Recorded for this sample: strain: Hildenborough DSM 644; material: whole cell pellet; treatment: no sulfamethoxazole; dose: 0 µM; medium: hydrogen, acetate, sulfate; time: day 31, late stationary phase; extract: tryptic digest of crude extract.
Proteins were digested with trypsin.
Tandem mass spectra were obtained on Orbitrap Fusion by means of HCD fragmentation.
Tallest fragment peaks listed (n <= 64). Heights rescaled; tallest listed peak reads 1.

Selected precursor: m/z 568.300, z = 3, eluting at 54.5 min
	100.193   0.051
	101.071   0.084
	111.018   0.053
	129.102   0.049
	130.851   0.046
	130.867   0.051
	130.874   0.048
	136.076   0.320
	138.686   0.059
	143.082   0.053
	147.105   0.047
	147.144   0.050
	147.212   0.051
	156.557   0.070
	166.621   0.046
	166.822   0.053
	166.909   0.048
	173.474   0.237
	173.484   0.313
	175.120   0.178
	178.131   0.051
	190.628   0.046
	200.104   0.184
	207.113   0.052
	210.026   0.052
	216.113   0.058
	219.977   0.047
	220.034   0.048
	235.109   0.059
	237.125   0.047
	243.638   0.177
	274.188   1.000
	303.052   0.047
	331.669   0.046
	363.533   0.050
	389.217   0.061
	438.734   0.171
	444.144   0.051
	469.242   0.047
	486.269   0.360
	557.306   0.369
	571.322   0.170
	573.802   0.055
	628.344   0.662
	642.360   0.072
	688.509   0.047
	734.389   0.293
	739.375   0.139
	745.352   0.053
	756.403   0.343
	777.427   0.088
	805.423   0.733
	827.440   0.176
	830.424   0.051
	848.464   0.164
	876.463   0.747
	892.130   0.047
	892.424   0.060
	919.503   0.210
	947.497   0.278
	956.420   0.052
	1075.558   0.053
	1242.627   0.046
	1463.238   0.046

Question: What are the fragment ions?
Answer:
mz,ion
175.120,y1
274.188,y2
389.217,y3
486.269,y4
243.638,y4++
557.306,y5
628.344,y6
756.403,y7
827.440,y8
571.322,b5
734.389,b6
805.423,b7
876.463,b8
438.734,b8++
947.497,b9
1075.558,b10
573.802,b11++
469.242,y4-NH3
739.375,y7-NH3
777.427,a7
848.464,a8
919.503,a9
143.082,int. AA
200.104,int. AQ
207.113,int. AY-CO
235.109,int. AY
101.071,immonium Q
136.076,immonium Y

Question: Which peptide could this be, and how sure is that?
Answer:
* LRTEAYAAAQAAPDVR (very high, 99%)

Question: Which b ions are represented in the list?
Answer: b5, b6, b7, b8, b9, b10 and b11.

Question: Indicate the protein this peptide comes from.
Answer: Negative regulator of flagellin synthesis (flgM, Q72EP6), residues 52 to 67.

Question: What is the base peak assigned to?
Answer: That peak, m/z 274.188, is y2: the last 2 residues (VR), charge 1+.